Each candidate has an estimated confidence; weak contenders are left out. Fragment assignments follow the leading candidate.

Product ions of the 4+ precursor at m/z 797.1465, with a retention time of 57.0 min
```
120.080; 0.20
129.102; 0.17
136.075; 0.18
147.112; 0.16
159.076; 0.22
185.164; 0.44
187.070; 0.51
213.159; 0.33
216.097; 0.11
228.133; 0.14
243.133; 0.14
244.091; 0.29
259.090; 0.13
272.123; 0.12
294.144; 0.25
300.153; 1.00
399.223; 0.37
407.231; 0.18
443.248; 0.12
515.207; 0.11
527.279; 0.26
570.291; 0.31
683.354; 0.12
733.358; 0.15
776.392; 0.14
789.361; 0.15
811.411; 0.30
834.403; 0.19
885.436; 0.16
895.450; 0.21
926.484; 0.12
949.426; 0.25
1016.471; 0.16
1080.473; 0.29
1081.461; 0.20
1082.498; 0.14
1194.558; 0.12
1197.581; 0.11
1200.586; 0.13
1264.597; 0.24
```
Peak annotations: 147.112 = y1; 294.144 = y2; 407.231 = y3; 570.291 = y4; 733.358 = y5; 834.403 = y6; 949.426 = y7; 1080.473 = y8; 1264.597 = y10; 187.070 = b2; 300.153 = b3; 399.223 = b4; 527.279 = b5; 129.102 = y1-H2O; 885.436 = y7-CH4SO; 1016.471 = y8-CH4SO; 1200.586 = y10-CH4SO; 159.076 = a2; 185.164 = internal-LV-CO; 213.159 = internal-LV; 216.097 = internal-SQ; 228.133 = internal-VQ; 244.091 = internal-QD; 272.123 = internal-GVD; 136.075 = immonium Y
Match: DALVQPLTSQGVDGVQDVVALMDTYYLM(ox)K - 0.90
PTMs: oxidation on M28
Formula: C140H225N33O47S2
Calculated mass: 3184.5672 Da
Explained intensity: 74%
Cleavages seen: 13 of 28
From protein: Replication factor C subunit 1 (RFC1, P35251)
Location: 1004-1032
Organism: Homo sapiens
Order taken from the database: D1-A2, P6-V19, A20-L21

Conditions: The sample originates from Homo sapiens. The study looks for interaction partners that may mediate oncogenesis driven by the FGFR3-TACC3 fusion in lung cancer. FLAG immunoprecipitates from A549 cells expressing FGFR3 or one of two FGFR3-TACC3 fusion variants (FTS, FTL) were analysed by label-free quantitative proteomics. Recorded for this sample: strain: A549; material: cell lysate immunoprecipitate; extract: anti-FLAG immunoprecipitation. Peptides were generated by digestion with trypsin. Spectra were acquired by HCD fragmentation; the instrument was Orbitrap Exploris 480.